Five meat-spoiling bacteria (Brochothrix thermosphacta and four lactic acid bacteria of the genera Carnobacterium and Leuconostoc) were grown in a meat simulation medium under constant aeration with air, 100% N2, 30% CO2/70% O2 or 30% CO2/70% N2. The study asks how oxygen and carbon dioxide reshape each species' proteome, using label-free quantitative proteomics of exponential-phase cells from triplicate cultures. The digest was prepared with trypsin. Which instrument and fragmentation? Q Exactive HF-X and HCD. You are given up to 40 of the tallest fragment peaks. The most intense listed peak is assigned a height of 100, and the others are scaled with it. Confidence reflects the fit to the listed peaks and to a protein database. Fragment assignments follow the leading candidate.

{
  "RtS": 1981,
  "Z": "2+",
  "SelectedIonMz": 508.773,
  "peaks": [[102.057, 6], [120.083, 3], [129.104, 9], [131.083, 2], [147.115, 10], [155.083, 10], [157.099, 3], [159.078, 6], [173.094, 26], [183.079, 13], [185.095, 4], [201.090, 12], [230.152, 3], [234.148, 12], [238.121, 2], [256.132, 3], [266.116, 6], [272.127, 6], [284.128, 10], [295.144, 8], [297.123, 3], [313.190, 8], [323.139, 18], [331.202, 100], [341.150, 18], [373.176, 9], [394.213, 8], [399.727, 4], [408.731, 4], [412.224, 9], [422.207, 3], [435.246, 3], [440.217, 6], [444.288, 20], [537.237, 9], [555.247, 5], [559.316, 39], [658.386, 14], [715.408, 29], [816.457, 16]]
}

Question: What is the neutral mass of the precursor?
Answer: Neutral mass = 2 × (m/z − 1.00728) = 1015.531 Da.

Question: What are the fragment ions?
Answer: 102.06 (a1); 129.10 (y1-H2O); 131.08 (internal-TG-CO); 147.12 (y1); 157.10 (internal-GV); 159.08 (internal-TG); 173.09 (a2); 183.08 (b2-H2O); 185.10 (internal-PS); 201.09 (b2); 234.15 (y2); 272.13 (internal-GVD); 284.13 (b3-H2O); 313.19 (y3-H2O); 331.20 (y3); 341.15 (b4-H2O); 373.18 (internal-TGVD); 399.73 (y8-H2O++); 408.73 (y8++); 435.25 (y9-H2O++); 440.22 (b5-H2O); 444.29 (y4); 555.25 (b6-H2O); 559.32 (y5); 658.39 (y6); 715.41 (y7); 816.46 (y8)

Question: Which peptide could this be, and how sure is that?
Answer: EATGVDIPSK (near certain)

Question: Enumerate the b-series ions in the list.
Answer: b2.

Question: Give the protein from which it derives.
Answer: UDP-glucose 4-epimerase (galE, A0AB35G1G7, Leuconostoc gelidum), residues 268 to 277; it is shared, with other genes numbering 2.

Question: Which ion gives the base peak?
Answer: m/z 331.202 is assigned as y3, that is, the last 3 residues (PSK), charge 1+.

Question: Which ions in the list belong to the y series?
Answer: y1, y2, y3, y4, y5, y6, y7 and y8.